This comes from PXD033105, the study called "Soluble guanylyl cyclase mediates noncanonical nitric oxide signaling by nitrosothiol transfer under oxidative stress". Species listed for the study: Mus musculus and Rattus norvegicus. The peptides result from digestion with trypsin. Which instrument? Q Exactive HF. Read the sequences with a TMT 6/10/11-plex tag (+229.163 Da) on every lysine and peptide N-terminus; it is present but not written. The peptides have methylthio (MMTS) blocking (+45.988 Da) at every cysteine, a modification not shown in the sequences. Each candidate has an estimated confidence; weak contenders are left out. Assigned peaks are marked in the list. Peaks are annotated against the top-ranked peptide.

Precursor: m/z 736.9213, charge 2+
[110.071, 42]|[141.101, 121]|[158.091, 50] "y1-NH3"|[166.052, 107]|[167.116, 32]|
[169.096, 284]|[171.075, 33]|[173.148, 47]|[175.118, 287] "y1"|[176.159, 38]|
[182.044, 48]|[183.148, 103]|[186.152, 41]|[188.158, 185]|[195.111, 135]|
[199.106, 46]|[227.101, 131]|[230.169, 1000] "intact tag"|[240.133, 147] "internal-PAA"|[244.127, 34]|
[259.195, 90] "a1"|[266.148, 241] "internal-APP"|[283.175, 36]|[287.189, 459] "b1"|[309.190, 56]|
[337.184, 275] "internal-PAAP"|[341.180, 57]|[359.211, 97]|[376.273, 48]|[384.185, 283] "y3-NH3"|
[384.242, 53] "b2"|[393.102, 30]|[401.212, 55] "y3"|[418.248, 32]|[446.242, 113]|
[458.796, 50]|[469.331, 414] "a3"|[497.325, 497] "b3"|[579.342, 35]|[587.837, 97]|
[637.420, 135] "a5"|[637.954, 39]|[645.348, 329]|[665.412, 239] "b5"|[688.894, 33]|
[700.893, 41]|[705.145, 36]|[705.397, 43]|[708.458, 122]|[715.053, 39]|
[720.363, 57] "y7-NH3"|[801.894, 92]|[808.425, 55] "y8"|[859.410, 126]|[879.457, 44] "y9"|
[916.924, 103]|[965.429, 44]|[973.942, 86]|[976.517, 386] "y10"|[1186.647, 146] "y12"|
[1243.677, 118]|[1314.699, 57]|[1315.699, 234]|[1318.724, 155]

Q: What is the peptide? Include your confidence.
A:
1. GPLPAAPPAAPER	99%

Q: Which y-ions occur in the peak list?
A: y1, y3, y8, y9, y10 and y12.

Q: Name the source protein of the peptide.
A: Reticulon-4 (Rtn4, Q9JK11, Rattus norvegicus), residues 92 to 104.

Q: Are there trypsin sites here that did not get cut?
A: None.

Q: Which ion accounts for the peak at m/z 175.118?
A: That peak, m/z 175.118, is y1: the last residue (R), charge 1+.